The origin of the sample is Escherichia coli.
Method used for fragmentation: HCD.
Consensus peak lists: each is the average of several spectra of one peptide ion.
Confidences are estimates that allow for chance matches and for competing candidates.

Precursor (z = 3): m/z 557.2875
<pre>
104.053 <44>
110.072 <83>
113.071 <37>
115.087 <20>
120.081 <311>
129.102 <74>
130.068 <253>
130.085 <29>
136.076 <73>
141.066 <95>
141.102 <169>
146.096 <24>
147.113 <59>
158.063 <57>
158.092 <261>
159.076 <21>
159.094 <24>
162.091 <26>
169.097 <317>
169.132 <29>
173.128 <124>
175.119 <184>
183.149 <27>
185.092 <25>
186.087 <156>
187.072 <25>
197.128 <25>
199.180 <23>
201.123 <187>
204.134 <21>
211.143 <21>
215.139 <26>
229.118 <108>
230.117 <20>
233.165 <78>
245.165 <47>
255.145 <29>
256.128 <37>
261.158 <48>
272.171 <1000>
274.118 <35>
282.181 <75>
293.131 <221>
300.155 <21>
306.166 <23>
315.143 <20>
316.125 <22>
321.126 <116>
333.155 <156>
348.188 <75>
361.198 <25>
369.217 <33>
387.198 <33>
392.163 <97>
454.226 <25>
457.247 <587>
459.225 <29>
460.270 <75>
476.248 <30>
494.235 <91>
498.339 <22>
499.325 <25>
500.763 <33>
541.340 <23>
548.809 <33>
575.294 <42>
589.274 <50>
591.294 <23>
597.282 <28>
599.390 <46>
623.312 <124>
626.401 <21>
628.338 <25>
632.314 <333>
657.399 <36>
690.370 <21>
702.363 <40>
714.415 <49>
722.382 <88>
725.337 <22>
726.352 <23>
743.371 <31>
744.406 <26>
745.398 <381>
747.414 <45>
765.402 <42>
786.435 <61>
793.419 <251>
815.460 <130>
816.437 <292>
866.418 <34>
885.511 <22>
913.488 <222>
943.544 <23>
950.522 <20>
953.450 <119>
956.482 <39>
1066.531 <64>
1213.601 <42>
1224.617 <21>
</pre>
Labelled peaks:
  104.053 M immonium
  110.072 H immonium
  120.081 F immonium
  158.092 a2
  159.094 a2 M+1
  175.119 y1
  186.087 b2
  255.145 y2-NH3
  272.171 y2
  315.143 b3-H2O
  316.125 b3-NH3
  333.155 b3
  348.188 internal-FIS
  387.198 y3
  454.226 internal-QLDP
  494.235 internal-HQLD
  628.338 y5
  765.402 y6
  1224.617 y11
Candidate sequences:
1. NAFISGMALHQLDPR	0.99
PTMs: none
Share of listed intensity explained: 29%